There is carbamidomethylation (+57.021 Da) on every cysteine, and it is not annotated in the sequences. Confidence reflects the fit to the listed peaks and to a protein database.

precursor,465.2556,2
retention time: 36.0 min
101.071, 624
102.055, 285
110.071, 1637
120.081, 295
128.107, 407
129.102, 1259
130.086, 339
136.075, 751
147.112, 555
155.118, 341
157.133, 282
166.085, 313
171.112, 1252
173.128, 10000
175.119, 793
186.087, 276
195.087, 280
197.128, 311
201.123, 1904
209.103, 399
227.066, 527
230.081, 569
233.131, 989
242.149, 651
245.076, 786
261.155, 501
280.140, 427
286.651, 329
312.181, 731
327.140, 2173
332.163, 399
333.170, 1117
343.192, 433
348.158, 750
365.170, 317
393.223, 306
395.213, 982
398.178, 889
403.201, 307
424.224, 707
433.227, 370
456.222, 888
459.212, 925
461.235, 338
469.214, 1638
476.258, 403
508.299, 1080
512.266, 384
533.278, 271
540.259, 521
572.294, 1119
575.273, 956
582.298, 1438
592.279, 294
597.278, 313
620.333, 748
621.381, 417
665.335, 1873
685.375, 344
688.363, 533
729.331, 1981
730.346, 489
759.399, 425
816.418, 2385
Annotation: 147.112 (y1 +K); 261.155 (y2 +N); 461.235 (y4 +AE); 575.273 (y5 +N); 688.363 (y6 +I); 759.399 (y7 +A); 816.418 (y8 +G); 171.112 (b2 +IG); 242.149 (b3 +A); 129.102 (y1-H2O); 130.086 (y1-NH3); 102.055 (immonium E)
Proposed peptide: IGAINAENK, 90%
PTMs: none; Monoisotopic mass: 928.4978 Da; Intensity explained: 17%; Bond coverage: 7 of 8

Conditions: Enzymatic digestion was performed using trypsin. Fragmentation = HCD.